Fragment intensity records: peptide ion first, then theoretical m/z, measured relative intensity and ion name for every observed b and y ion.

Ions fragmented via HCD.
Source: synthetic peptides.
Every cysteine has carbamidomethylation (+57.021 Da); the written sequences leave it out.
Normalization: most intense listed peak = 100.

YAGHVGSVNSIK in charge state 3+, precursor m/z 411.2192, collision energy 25
147.11 <7> (y1)
215.10 <1> (b4 2+)
235.11 <6> (b2)
260.20 <2> (y2)
264.63 <1> (b5 2+)
280.67 <1> (y5 2+)
293.14 <1> (b6 2+)
324.19 <1> (y6 2+)
336.66 <1> (b7 2+)
347.23 <3> (y3)
402.23 <1> (y8 2+)
429.19 <8> (b4)
443.21 <2> (b9 2+)
461.27 <9> (y4)
470.76 <18> (y9 2+)
486.73 <1> (b10 2+)
499.27 <36> (y10 2+)
528.26 <1> (b5)
534.79 <100> (y11 2+)
560.34 <3> (y5)
585.28 <1> (b6)
647.37 <6> (y6)
672.31 <3> (b7)
704.39 <35> (y7)
771.38 <1> (b8)
803.46 <17> (y8)
885.42 <1> (b9)
972.45 <1> (b10)

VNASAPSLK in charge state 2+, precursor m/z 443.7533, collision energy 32
147.11 <9> (y1)
214.12 <54> (b2)
222.64 <2> (y4 2+)
260.20 <13> (y2)
285.16 <7> (b3)
301.68 <1> (y6 2+)
337.20 <1> (y7 2+)
347.23 <9> (y3)
372.19 <1> (b4)
443.22 <1> (b5)
444.28 <100> (y4)
515.32 <36> (y5)
602.35 <45> (y6)
673.39 <62> (y7)
787.43 <31> (y8)

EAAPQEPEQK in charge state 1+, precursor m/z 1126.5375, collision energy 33
201.09 <1> (b2)
272.12 <2> (b3)
275.17 <12> (y2)
369.18 <2> (b4)
404.21 <3> (y3)
497.24 <3> (b5)
501.27 <100> (y4)
626.28 <9> (b6)
630.31 <12> (y5)
758.37 <3> (y6)
852.37 <1> (b8)
855.42 <55> (y7)
926.46 <13> (y8)
980.43 <2> (b9)
997.49 <1> (y9)

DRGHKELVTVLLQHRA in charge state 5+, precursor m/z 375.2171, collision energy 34
156.08 <6> (b4 3+)
192.11 <3> (y3 2+)
233.61 <12> (b4 2+)
246.16 <32> (y2)
256.14 <8> (y4 2+)
272.14 <6> (b2)
297.66 <31> (b5 2+)
312.68 <38> (y5 2+)
313.19 <15> (y8 3+)
329.16 <5> (b3)
346.19 <4> (b9 3+)
346.21 <4> (y9 3+)
362.18 <65> (b6 2+)
369.22 <70> (y6 2+)
379.21 <3> (b10 3+)
383.21 <67> (y3)
466.22 <39> (b4)
468.26 <18> (b8 2+)
497.29 <2> (b13 3+)
511.27 <100> (y4)
518.78 <7> (b9 2+)
534.31 <10> (y14 3+)
594.31 <9> (b5)
624.36 <78> (y5)
723.35 <9> (b6)
737.44 <41> (y6)

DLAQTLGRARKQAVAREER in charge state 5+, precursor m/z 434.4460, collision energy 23
175.12 <3> (y1)
229.12 <100> (b2)
300.16 <12> (b3)
304.16 <5> (y2)
463.76 <38> (b9 2+)
581.00 <4> (y15 3+)